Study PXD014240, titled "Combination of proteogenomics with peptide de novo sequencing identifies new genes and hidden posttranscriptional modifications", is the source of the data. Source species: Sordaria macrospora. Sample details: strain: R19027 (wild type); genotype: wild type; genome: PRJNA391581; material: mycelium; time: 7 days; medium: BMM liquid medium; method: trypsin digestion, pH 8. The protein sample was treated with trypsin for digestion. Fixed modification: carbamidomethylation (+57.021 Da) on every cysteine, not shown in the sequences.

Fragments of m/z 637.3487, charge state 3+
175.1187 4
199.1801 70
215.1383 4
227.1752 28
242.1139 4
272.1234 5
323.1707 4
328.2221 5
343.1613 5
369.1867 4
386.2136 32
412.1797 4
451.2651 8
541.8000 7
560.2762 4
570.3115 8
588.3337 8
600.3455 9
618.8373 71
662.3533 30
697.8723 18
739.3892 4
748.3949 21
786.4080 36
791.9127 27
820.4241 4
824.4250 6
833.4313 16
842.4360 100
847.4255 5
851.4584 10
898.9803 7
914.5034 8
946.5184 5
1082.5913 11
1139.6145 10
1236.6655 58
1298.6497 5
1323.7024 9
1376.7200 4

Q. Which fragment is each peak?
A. {"842.4360": "y18^2+", "618.8373": "y13^2+", "199.1801": "a2", "1236.6655": "y13", "786.4080": "y8", "386.2136": "y4", "662.3533": "y14^2+", "227.1752": "b2", "791.9127": "y17^2+", "748.3949": "y16^2+", "697.8723": "y15^2+", "833.4313": "y18-H2O^2+", "1082.5913": "y11", "1139.6145": "y12", "1323.7024": "y14", "600.3455": "y6", "570.3115": "y12^2+", "451.2651": "int. PGPAK", "914.5034": "y9", "898.9803": "y19^2+", "541.8000": "y11^2+", "328.2221": "b3", "323.1707": "int. PGPA", "215.1383": "int. IT", "739.3892": "y16-H2O^2+", "1376.7200": "y15-H2O", "242.1139": "int. SPG", "369.1867": "y4-NH3", "175.1187": "y1"}

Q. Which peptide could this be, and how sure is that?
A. IITSTASPGPAKGETIPGGR (near certain)

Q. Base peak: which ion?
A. The ion observed at m/z 842.4360 is y18^2+. It represents the last 18 residues (TSTASPGPAKGETIPGGR), charge 2+.

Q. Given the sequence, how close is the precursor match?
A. The computed m/z is 637.3496; the error is therefore -1.4 ppm.

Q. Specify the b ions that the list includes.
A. b2 and b3.

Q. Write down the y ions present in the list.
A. y1, y4, y6, y8, y9, y11, y12, y13, y14, y15, y16, y17, y18 and y19.